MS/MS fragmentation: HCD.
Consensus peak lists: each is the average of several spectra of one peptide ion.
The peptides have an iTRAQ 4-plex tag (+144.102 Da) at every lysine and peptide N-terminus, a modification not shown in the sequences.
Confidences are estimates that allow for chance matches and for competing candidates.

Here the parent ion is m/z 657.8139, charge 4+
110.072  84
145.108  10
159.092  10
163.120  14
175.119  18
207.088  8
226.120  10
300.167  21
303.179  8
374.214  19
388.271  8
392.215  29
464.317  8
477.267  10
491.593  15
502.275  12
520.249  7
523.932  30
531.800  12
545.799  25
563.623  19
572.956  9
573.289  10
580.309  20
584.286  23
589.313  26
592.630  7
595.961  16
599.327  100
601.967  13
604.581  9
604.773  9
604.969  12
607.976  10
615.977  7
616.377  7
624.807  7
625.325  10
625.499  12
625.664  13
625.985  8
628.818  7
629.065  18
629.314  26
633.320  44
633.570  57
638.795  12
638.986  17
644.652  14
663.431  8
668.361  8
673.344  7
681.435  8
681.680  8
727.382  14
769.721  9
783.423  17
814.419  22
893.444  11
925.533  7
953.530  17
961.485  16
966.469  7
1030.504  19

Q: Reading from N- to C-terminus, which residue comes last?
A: It is arginine (R).

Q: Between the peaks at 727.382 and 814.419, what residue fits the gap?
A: A difference of 87.037 is observed; it matches serine (S), residue mass 87.032.

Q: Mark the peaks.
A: 110.072 imm. H, 145.108 whole tag, 159.092 imm. W, 175.119 y1, 226.120 int(QP), 300.167 y6(2+), 303.179 y3, 374.214 y4, 392.215 b6(2+), 477.267 b8(2+), 502.275 y5, 545.799 b9(2+), 584.286 y11-H3PO4(2+), 589.313 b10(2+), 599.327 y6, 633.320 parent-H3PO4(4+), 633.570 parent-H3PO4(4+) M+1, 673.344 b11-H2O(2+), 727.382 y7, 783.423 b6, 814.419 y8, 925.533 a8, 953.530 b8, 961.485 y9, 966.469 b16-H3PO4(2+), 1030.504 y10-H3PO4

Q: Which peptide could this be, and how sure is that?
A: AQRPADGLHSWHS[Phospho]FSQPQAGAR
How sure: fairly high, 90%
Not ruled out: AQRPADGLHS[Phospho]WHSFSQPQAGAR (very low, 10%)
Localization is not certain.

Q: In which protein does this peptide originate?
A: Rho guanine nucleotide exchange factor 17 (Arhgef17, Q80U35), residues 207 to 228.

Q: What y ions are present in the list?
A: y1, y3, y4, y5, y6, y7, y8 and y9.